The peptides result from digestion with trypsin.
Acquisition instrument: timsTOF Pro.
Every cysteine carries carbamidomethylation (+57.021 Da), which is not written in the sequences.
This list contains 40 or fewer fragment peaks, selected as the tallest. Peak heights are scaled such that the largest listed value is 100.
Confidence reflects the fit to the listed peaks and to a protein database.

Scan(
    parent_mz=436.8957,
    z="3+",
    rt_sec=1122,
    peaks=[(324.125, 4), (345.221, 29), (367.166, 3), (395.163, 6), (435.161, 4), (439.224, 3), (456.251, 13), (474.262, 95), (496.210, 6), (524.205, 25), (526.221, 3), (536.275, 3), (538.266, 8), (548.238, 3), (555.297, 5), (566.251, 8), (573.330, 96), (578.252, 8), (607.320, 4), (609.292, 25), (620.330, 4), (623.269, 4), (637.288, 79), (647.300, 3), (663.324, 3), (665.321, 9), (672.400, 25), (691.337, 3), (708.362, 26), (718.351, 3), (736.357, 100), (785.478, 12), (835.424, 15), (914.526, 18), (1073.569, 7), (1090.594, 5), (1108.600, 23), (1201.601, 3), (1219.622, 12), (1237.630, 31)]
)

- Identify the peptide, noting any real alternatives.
  AEGHELVVEGLR, 99%

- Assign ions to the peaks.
  int. EGH = 324.125 | y3 = 345.221 | a4 = 367.166 | b4 = 395.163 | y4-18 = 456.251 | y4 = 474.262 | a5 = 496.210 | b5 = 524.205 | y5 = 573.330 | a6 = 609.292 | b6 = 637.288 | y6 = 672.400 | a7 = 708.362 | b7-18 = 718.351 | b7 = 736.357 | y7 = 785.478 | b8 = 835.424 | y8 = 914.526 | y10-18 = 1090.594 | y10 = 1108.600 | y11-18 = 1219.622